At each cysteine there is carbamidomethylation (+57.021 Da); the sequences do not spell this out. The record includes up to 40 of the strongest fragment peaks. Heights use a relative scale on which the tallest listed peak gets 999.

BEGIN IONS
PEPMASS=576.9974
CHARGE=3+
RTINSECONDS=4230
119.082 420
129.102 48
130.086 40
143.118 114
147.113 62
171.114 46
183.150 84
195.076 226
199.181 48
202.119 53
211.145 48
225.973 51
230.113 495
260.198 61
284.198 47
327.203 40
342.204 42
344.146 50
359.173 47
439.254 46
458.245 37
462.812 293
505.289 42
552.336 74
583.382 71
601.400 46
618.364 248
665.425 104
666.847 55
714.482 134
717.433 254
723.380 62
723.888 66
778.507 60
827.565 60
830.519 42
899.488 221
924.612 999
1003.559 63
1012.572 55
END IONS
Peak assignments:
717.433 y6
618.364 y5
899.488 b8
583.382 b5
147.113 y1
260.198 y2
1012.572 b9
129.102 y1-H2O
359.173 int. INM
342.204 int. LDI
830.519 y7
130.086 y1-NH3
327.203 int. VIN
458.245 int. VINM
First choice: KLDILSNDLVINMIK (prob. 90%)
Modified residues: none
Bonds covered: 6 of 14
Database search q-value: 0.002
Neutral mass: 1727.970 Da
Residues the ladder does not order: K1-L5, S6-D8, I11-M13

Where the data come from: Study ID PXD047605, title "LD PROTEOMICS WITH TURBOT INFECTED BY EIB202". Organism: Scophthalmus maximus. Sample details: material: liver lipid droplets; time: 48 hours post-injection; treatment: PBS injection (control). For digestion, trypsin was used. Recorded with HCD fragmentation (instrument: Q Exactive HF).